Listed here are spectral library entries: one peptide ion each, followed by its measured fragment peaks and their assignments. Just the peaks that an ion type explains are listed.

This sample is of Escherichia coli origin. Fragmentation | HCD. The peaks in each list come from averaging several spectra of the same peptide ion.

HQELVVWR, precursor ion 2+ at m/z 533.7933
* 84.04 -> 41 = imm. E-H2O
* 86.10 -> 287 = imm. L/I
* 101.07 -> 38 = imm. Q
* 110.07 -> 999 = imm. H
* 158.09 -> 43 = y1-NH3+
* 159.09 -> 54 = imm. W
* 175.12 -> 282 = y1+
* 249.10 -> 120 = b2-NH3+
* 266.12 -> 132 = b2+
* 344.17 -> 59 = y2-NH3+
* 361.20 -> 39 = y2+
* 377.16 -> 35 = b3-H2O+
* 456.26 -> 44 = y7-H2O++
* 460.27 -> 61 = y3+
* 559.33 -> 61 = y4+
* 672.42 -> 115 = y5+
* 801.46 -> 260 = y6+
* 911.51 -> 34 = y7-H2O+
* 912.49 -> 38 = y7-NH3+
* 929.52 -> 250 = y7+
Reliability: 0.99

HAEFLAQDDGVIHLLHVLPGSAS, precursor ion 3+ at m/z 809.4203
* 181.11 -> 141 = a2+
* 185.13 -> 101 = int LA
* 209.10 -> 411 = b2+
* 216.10 -> 116 = int GSA
* 224.10 -> 148 = int PGS-H2O
* 242.11 -> 279 = int PGS
* 313.15 -> 296 = int PGSA
* 320.14 -> 115 = b3-H2O+
* 338.15 -> 125 = b3+
* 400.18 -> 163 = y5-H2O+
* 418.19 -> 999 = y5+
* 485.22 -> 128 = b4+
* 531.28 -> 159 = y6+
* 598.30 -> 202 = b5+
* 669.33 -> 151 = b6+
* 717.34 -> 151 = b13++
* 773.89 -> 173 = b14++
* 830.43 -> 226 = b15++
* 898.96 -> 353 = b16++
* 948.49 -> 376 = b17++
* 1005.04 -> 363 = b18++
* 1027.45 -> 101 = b9+
* 1183.54 -> 139 = b11+
* 1296.62 -> 120 = b12+
Reliability: 0.99

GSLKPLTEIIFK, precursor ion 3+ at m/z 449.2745
* 102.06 -> 290 = imm. E
* 117.07 -> 167 = a2+
* 120.08 -> 487 = imm. F
* 129.10 -> 999 = y1-H2O+
* 130.09 -> 142 = y1-NH3+
* 145.06 -> 144 = b2+
* 147.11 -> 282 = y1+
* 294.18 -> 521 = y2+
* 407.27 -> 213 = y3+
* 520.35 -> 150 = y4+
* 960.58 -> 127 = y8+
Reliability: 0.99